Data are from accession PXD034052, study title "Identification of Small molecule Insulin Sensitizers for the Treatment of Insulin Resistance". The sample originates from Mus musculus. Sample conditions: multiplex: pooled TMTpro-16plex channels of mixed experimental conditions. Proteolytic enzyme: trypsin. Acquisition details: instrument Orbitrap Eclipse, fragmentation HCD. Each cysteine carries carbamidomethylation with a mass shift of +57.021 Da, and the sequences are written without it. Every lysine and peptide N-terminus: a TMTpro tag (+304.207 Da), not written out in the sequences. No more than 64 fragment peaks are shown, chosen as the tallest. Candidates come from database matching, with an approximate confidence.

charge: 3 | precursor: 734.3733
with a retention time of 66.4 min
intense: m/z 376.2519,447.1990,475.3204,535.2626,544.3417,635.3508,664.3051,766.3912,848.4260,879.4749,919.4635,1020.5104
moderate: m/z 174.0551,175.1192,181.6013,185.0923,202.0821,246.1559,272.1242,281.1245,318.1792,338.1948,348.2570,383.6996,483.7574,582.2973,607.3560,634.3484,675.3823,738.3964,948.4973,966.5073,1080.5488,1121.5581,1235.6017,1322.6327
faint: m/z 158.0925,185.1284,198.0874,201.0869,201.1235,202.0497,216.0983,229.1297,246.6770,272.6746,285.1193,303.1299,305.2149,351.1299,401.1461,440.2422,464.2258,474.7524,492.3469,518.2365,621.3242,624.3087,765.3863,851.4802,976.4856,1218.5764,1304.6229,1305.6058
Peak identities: y1 +R (175.1192) | y2 +A (246.1559) | y3 +W[+31.9898] (464.2258) | y4 +A (535.2626) | y5 +E (664.3051) | y7 +IA (848.4260) | y8 +A (919.4635) | y9 +T (1020.5104) | y10 +T (1121.5581) | y11 +N (1235.6017) | y12 +S (1322.6327) | b1 +A (376.2519) | b2 +V (475.3204) | b3 +C (635.3508) | b4 +M (766.3912) | b5 +L (879.4749) | b6 +S (966.5073) | b7 +N (1080.5488) | y1-NH3 (158.0925) | y2-NH3 (229.1297) | y3-NH3 (447.1990) | y4-NH3 (518.2365) | y11-NH3 (1218.5764) | y12-H2O (1304.6229) | y12-NH3 (1305.6058) | b6-H2O (948.4973) | a1 (348.2570) | a3 (607.3560) | a4 (738.3964) | a5 (851.4802) | int AI (185.1284) | int NT-H2O (198.0874) | int AE (201.0869) | int LS (201.1235) | int SN (202.0821) | int NT (216.0983) | int AEA (272.1242) | int SNT-H2O (285.1193) | int SNT (303.1299) | intact tag (305.2149)
Suggested sequence: AVCMLSNTTAIAEAW[+31.9898]AR
Confidence: very likely
PTMs: dioxidation on W15 | Theoretical neutral mass: 2200.0941 Da | Share of listed intensity explained: 82% | Measured neutral mass: 2200.098 Da